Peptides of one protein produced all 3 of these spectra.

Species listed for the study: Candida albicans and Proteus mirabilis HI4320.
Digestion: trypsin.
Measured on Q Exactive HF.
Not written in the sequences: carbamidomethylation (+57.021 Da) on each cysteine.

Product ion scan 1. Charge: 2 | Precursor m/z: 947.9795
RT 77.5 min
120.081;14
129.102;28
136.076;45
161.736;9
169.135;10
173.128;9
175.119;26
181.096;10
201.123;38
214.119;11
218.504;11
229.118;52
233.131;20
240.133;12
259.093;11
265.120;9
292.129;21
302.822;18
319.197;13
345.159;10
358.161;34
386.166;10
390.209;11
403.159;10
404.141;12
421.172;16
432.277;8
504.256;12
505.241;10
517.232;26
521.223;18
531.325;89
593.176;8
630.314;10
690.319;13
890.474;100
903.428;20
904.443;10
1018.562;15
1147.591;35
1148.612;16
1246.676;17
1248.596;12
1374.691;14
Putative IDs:
  VEEYQVEKPFDGVISR	0.99
What each peak is:
- 175.12: y1
- 531.33: y5
- 890.47: y8
- 1018.56: y9
- 1246.68: y11
- 229.12: b2
- 358.16: b3
- 521.22: b4
- 201.12: a2
- 259.09: EE internal
- 292.13: YQ internal
- 403.16: EYQ-H2O internal
- 421.17: EYQ internal
- 120.08: imm(F)
- 136.08: imm(Y)

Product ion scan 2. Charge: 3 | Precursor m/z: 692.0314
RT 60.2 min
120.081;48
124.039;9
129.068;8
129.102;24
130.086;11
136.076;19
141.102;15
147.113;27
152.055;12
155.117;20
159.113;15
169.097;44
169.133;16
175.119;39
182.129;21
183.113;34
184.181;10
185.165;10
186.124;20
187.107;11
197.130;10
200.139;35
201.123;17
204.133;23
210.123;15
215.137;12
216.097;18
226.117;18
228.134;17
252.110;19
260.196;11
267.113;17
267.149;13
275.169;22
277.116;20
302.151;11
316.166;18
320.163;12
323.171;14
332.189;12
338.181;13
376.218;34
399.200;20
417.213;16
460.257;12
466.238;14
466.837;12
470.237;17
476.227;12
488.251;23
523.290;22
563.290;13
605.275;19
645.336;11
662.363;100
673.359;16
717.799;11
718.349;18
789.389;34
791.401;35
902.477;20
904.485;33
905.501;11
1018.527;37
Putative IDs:
  QVQHELALHNIEPVQYR	0.99
What each peak is:
- 175.12: y1
- 338.18: y2
- 466.24: y3
- 662.36: y5
- 791.40: y6
- 904.49: y7
- 1018.53: y8
- 228.13: b2
- 460.26: b8^2
- 645.34: y5-NH3
- 323.17: y5-NH3^2
- 210.12: b2-H2O
- 476.23: b4-NH3
- 718.35: b6-NH3
- 789.39: b7-NH3
- 902.48: b8-NH3
- 200.14: a2
- 488.25: PVQY internal
- 136.08: imm(Y)

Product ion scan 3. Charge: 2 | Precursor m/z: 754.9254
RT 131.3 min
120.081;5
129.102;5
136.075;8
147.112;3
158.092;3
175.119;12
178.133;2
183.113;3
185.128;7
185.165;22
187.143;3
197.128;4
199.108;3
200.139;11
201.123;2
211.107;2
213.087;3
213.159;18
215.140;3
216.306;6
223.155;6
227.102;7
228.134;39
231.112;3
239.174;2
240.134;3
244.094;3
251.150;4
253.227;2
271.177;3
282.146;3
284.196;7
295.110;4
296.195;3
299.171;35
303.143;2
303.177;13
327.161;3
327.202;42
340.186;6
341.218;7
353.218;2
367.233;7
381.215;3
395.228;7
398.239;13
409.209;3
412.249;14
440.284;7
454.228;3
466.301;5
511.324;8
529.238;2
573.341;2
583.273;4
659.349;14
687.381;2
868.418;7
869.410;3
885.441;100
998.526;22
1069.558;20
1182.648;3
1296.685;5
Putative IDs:
  VINLAIPELNEQR	0.99
What each peak is:
- 175.12: y1
- 303.18: y2
- 659.35: y5
- 885.44: y7
- 998.53: y8
- 1069.56: y9
- 1182.65: y10
- 1296.69: y11
- 213.16: b2
- 327.20: b3
- 440.28: b4
- 511.32: b5
- 158.09: y1-NH3
- 529.24: y4-NH3
- 868.42: y7-NH3
- 185.17: a2
- 185.13: LA internal
- 199.11: PE-CO internal
- 200.14: IN-CO internal
- 227.10: PE internal
- 228.13: IN internal
- 244.09: NE internal
- 299.17: NLA internal
- 340.19: IPE internal
- 341.22: INL internal
- 454.23: PELN internal
- 583.27: PELNE internal

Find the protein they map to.
Ribosomal RNA small subunit methyltransferase G (gidB, B4F0D9, Proteus mirabilis).

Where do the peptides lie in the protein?
QVQHELALHNIEPVQYR (110-126), VEEYQVEKPFDGVISR (127-142), VINLAIPELNEQR (191-203).

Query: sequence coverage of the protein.
Coverage: 46 of 208 residues, 22%.